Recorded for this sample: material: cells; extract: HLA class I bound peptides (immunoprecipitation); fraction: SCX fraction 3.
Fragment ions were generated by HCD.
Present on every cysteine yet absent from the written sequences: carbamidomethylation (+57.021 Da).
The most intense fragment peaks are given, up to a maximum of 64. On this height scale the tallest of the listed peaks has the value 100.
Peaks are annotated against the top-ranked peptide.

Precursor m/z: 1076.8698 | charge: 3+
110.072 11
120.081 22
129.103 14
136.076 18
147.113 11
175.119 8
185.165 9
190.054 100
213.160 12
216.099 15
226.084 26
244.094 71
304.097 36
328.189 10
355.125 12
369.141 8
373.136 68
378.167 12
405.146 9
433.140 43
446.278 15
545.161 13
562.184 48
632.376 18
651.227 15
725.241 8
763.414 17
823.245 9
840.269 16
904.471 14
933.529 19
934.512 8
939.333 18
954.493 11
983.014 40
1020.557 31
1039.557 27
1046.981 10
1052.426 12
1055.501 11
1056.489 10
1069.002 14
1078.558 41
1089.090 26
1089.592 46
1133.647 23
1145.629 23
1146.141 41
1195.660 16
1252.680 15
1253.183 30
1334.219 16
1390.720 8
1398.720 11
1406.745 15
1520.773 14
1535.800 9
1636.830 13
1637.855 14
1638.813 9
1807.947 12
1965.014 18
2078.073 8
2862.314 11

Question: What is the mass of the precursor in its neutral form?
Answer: 3227.588 Da, where the mass equals 3 times (m/z − 1.00728).

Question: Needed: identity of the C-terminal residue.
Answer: It is lysine (K).

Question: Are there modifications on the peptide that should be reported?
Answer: Yes; acetylation on the N-terminus and oxidation on M1.

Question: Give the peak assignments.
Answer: b1 190.05 | int. NE 244.09 | int. NEE 373.14 | b4 562.18 | y21 2+ isotope 1089.59 | b3 433.14 | y22 2+ isotope 1146.14 | y19 2+ 983.01 | b2 304.10 | y10 1020.56 | y24 2+ isotope 1253.18 | y20 2+ 1039.56 | y21 2+ 1089.09 | int. NE-H2O 226.08 | y22 2+ 1145.63 | y11 1133.65 | y9 933.53 | b7 939.33 | y6 632.38 | Y immonium 136.08 | y19 1965.01 | y7 763.41 | b6 840.27 | y25 2+ 1334.22 | y4 446.28 | y13 1406.75 | int. GTG 216.10 | y24 2+ 1252.68 | y1-H2O 129.10 | y15 1636.83 | b4-NH3 545.16 | int. YDV 378.17 | b8 1052.43 | int. VI 213.16 | int. NEE-H2O 355.13 | y1 147.11 | y18 2+ 954.49 | y26 2+ 1398.72 | int. DVI 328.19 | y14 1535.80 | b6-NH3 823.25 | int. VI-CO 185.17 | a3 405.15 | b5 725.24 | y20 2078.07 | b3-CH4SO 369.14

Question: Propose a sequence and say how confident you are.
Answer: [Acetyl]-M[Oxidation]NEEYDVIVLGTGLTECILSGIMSVNGKK
ID confidence: 99%

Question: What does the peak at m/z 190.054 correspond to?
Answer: The peak at m/z 190.054 is b1: the first residue (M), charge 1+.

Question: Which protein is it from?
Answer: Rab GDP dissociation inhibitor beta (GDI2, P50395), residues 1 to 29.

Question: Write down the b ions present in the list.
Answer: b1, b2, b3, b4, b5, b6, b7 and b8.

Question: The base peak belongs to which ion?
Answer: The signal at m/z 190.054 is annotated b1: the first residue (M), charge 1+.